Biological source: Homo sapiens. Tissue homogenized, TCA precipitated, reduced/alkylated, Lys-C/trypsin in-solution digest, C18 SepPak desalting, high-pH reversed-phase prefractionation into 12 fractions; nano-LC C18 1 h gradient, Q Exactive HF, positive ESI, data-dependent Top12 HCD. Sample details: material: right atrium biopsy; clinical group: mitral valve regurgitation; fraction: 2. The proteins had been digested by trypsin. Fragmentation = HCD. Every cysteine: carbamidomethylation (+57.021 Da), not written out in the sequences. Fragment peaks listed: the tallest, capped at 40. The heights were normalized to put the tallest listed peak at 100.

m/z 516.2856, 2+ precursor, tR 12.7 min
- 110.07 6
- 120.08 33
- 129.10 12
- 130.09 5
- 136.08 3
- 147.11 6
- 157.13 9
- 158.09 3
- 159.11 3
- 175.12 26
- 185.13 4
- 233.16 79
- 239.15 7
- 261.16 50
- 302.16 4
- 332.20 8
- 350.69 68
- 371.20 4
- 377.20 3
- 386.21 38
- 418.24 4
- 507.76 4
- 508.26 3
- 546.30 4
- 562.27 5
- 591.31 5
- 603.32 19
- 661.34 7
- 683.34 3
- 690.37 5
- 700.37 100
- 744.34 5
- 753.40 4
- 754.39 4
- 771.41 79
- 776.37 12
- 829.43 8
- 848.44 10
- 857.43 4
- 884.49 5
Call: FIAPGQKDR
Match confidence: firm
PTMs: none; Chemical formula: C46H74N14O13; Theoretical neutral mass: 1030.5560 Da; Precursor mass error: +0.6 ppm; Intensity explained: 83%; Cleavages seen: 7 of 8; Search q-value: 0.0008; Neutral mass: 1030.557 Da; Residues whose order the peaks leave open: K7-D8
Identified fragments: immonium F 120.08, int(IA-CO) 157.13, y1-NH3+ 158.09, y1+ 175.12, int(IA) 185.13, a2+ 233.16, b2+ 261.16, y5++ 302.16, b3+ 332.20, y6++ 350.69, y7-H2O++ 377.20, y7++ 386.21, y3+ 418.24, y4+ 546.30, y5+ 603.32, y6-NH3+ 683.34, y6+ 700.37, y7-H2O+ 753.40, y7-NH3+ 754.39, y7+ 771.41, y8+ 884.49